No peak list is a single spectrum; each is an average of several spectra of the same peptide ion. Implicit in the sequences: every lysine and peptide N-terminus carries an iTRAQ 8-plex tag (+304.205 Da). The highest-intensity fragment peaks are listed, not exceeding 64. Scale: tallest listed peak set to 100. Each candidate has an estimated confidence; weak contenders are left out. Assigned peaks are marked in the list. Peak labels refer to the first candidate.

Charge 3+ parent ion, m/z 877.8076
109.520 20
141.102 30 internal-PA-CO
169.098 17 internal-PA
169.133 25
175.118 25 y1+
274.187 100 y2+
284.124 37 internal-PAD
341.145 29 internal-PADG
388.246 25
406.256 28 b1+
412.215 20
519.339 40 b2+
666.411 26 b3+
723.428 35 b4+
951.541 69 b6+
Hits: {"TLFGIDVVPADGVAPVWNSDVR": "fairly high"}
Elemental formula: C113[13C]7H187N30[15N]O35
Calculated mass: 2630.4011 Da
Explained intensity: 83%
Cleavages seen: 7 of 21
From protein: Probable cytosolic oligopeptidase A (CYOP, Q949P2)
Residues: 381-402
Protein's organism: Arabidopsis thaliana
Stretches of unproven order: I5-D6, V7-D20

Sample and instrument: This sample is of Arabidopsis thaliana origin. The fragmentation method was HCD.